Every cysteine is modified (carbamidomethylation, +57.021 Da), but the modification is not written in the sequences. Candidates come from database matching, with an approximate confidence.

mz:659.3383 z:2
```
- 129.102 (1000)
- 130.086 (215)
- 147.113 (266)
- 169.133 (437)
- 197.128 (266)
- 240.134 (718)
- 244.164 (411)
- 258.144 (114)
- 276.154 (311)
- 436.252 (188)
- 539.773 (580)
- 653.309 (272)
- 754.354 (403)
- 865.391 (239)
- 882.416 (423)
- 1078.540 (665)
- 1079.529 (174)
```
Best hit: (-17.03)-QKPVQTFTEEK
How sure: almost certain
Matched intensity: 91%
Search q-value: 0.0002
Taxon: Homo sapiens
Neutral mass: 1316.662 Da
Residues whose order the peaks leave open: Q1-K2, P3-V4, F7-E9
Ion assignments: 147.11 = y(1)+, 276.15 = y(2)+, 653.31 = y(5)+, 754.35 = y(6)+, 882.42 = y(7)+, 1078.54 = y(9)+, 539.77 = y(9)++, 240.13 = b(2)+, 436.25 = b(4)+, 129.10 = y(1)-H2O+, 130.09 = y(1)-NH3+, 258.14 = y(2)-H2O+, 865.39 = y(7)-NH3+, 169.13 = PV-CO internal, 197.13 = PV internal

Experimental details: Biological source: Homo sapiens. Enzyme used for proteolysis: trypsin. Measured on Q Exactive Plus (HCD).